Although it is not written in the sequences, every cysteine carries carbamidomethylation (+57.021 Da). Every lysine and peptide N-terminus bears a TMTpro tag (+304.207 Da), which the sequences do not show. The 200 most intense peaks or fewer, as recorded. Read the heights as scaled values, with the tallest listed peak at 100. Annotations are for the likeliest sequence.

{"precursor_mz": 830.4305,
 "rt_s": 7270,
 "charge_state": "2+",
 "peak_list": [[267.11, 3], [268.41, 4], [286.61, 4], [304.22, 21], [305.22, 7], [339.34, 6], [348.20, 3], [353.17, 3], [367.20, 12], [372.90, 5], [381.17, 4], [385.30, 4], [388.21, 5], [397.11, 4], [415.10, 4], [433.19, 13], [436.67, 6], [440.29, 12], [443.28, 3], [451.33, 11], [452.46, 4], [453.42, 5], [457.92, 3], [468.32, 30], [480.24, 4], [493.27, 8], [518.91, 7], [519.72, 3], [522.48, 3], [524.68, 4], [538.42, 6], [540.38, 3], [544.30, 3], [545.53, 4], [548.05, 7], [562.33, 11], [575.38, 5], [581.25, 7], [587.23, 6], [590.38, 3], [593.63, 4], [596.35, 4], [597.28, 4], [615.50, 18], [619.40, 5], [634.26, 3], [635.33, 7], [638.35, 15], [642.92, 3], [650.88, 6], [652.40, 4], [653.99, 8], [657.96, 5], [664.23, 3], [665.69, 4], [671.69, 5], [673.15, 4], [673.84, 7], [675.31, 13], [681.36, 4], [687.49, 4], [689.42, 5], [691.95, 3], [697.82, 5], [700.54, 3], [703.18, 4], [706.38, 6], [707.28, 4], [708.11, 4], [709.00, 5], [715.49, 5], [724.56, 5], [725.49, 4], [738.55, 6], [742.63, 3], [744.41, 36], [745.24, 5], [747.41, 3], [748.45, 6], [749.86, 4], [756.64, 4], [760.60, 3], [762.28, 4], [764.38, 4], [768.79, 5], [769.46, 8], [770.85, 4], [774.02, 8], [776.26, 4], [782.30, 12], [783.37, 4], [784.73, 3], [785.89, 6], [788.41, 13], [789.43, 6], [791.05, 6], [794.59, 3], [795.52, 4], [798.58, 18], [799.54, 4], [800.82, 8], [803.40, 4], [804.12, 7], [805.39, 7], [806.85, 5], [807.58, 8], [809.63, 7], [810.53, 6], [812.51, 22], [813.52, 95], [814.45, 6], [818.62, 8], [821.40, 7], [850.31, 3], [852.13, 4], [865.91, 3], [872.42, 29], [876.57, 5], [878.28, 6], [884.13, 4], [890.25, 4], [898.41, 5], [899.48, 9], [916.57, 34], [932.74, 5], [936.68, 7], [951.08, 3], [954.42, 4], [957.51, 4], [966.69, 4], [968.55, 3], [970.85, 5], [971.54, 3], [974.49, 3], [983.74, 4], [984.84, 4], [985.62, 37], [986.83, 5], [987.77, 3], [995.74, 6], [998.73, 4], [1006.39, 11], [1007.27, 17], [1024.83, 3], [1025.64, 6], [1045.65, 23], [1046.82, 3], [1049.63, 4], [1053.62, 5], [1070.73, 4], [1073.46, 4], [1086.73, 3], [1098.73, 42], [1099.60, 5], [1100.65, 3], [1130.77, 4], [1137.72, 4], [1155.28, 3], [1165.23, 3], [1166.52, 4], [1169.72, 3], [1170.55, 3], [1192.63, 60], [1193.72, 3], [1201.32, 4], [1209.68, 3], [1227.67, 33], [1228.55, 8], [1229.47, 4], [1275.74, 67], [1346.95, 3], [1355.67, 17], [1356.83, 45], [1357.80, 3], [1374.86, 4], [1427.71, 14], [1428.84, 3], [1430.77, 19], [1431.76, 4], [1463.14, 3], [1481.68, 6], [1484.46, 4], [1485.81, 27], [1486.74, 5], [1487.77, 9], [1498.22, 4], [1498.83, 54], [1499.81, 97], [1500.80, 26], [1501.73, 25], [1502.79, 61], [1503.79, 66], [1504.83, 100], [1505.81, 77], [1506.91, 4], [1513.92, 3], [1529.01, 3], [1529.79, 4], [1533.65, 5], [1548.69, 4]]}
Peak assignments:
304.22,y2
433.19,y3
440.29,a1
468.32,b1
544.30,y4-H2O
562.33,y4
615.50,b2
675.31,y5
744.41,b3
745.24,b3 isotope
788.41,y6
789.43,y6 isotope
872.42,b4
899.48,y7-NH3
916.57,y7
968.55,b5-NH3
985.62,b5
1045.65,y8
1046.82,y8 isotope
1098.73,b6
1099.60,b6 isotope
1192.63,y9
1193.72,y9 isotope
1209.68,b7-H2O
1227.67,b7
1228.55,b7 isotope
1356.83,b8
1357.80,b8 isotope
1485.81,b9
1486.74,b9 isotope
Match: YFEQLLEEER (99%)
Molecular formula: C69[13C]7H115N15[15N]2O24 | Precursor mass error: -0.7 ppm | Explained intensity: 27% | Cleavages seen: 9 of 9 | Protein's organism: Homo sapiens | Measured neutral mass: 1658.846 Da

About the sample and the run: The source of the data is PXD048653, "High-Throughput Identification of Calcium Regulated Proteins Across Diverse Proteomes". Origin (species): Homo sapiens. HEK293T lysate mixed with EGTA, CaCl2, MgCl2 or both, heated 42-62 °C, soluble fraction collected; reduced, alkylated, SP3 cleanup, LysC/trypsin digestion, TMTpro labelling, fractionation; Orbitrap Eclipse LC-MS/MS. The sample: strain: HEK293T; material: cell lysate, soluble fraction after heating; treatment: thermal gradient 42-62 °C (PISA); fraction: 2. The proteins underwent trypsin digestion. Acquisition: CID on Orbitrap Eclipse. Fragments were measured at unit resolution, so match them within 0.5 m/z.